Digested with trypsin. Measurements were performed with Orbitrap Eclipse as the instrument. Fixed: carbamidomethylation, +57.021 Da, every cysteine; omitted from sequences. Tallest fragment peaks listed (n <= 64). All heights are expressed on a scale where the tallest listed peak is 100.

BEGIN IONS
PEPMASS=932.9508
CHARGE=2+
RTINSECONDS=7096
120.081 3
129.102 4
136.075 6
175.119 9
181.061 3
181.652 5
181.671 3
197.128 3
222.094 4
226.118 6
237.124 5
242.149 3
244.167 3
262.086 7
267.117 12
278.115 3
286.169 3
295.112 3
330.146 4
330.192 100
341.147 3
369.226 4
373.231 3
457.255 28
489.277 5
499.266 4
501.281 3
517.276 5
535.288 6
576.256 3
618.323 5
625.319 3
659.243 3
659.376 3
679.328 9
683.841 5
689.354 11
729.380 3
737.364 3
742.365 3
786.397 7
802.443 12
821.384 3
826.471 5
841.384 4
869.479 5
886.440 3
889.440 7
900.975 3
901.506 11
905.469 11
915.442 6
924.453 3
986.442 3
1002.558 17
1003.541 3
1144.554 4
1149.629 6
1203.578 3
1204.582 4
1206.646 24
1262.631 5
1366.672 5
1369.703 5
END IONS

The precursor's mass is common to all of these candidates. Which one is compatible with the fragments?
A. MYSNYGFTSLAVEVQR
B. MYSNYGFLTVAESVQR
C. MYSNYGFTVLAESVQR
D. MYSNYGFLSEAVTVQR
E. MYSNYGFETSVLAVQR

Candidate C, MYSNYGFTVLAESVQR. Counting the matched b and y ions gives 8 for A, 10 for B, 12 for C, 8 for D and 7 for E.

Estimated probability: 0.99
Interpreted peaks:
m/z 120.081: imm(F)
m/z 136.075: imm(Y)
m/z 175.119: y1
m/z 267.117: a2
m/z 295.112: b2
m/z 489.277: y4
m/z 618.323: y5
m/z 659.243: b5
m/z 689.354: y6
m/z 802.443: y7
m/z 901.506: y8
m/z 1002.558: y9
m/z 1149.629: y10
m/z 1206.646: y11
m/z 1369.703: y12